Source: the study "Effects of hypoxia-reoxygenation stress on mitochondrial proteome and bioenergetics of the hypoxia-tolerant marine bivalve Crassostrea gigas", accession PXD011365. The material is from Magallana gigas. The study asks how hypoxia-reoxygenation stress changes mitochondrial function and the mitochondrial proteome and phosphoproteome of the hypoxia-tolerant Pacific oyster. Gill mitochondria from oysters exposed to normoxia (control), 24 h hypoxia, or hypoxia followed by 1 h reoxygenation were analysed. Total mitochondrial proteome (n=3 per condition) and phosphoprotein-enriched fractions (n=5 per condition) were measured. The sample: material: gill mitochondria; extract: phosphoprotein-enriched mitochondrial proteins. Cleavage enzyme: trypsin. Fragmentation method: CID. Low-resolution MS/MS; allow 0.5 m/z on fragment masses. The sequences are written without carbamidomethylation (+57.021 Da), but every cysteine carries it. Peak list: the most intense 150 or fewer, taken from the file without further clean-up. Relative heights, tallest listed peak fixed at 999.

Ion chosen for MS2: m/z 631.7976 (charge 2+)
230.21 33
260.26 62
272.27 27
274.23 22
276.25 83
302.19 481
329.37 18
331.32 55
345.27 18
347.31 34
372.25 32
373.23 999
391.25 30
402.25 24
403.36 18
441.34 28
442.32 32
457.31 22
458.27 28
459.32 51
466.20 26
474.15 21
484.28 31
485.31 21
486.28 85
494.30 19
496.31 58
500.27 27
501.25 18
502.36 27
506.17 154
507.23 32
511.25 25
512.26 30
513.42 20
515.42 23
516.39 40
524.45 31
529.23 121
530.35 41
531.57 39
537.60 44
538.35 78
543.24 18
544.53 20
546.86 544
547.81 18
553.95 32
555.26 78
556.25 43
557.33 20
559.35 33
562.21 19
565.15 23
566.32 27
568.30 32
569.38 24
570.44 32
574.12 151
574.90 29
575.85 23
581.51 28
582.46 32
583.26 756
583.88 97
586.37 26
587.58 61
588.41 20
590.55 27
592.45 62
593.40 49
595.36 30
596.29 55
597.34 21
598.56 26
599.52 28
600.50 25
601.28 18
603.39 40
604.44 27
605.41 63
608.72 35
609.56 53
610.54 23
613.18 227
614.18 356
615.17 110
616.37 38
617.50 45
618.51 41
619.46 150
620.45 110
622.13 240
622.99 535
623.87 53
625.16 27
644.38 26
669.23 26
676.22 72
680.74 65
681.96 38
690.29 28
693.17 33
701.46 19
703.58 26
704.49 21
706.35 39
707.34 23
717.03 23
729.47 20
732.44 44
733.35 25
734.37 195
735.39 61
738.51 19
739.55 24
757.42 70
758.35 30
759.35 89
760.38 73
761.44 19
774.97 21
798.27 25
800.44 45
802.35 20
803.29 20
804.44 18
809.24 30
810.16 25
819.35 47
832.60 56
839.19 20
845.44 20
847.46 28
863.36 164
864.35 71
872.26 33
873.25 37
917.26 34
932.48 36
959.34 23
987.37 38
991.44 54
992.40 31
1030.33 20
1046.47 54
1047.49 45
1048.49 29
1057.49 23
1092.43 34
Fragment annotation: 276.25 [y2 +TR], 391.25 [y3 +D], 506.17 [y4 +D], 619.46 [y5 +I], 734.37 [y6 +D], 863.36 [y7 +E], 991.44 [y8 +Q], 546.86 [y9++ +T], 529.23 [b5], 644.38 [b6 +D], 757.42 [b7 +I], 987.37 [b9 +DD], 373.23 [y3-H2O], 511.25 [b5-H2O], 512.26 [b5-NH3], 372.25 [a4], 622.99 [parent-H2O++], 507.23 [y4 iso1], 530.35 [b5 iso1], 735.39 [y6 iso1], 758.35 [b7 iso1], 864.35 [y7 iso1], 992.40 [y8 iso1]
Proposed peptide: GITQEDIDDTR
Estimated probability: 99%
Alternative assignments: none found
Mods: none; Calculated mass: 1261.5786 Da; Error: +1.6 ppm; Precursor neutral mass: 1261.581 Da; Order not fixed by the main ion series: G1-I2, T10-R11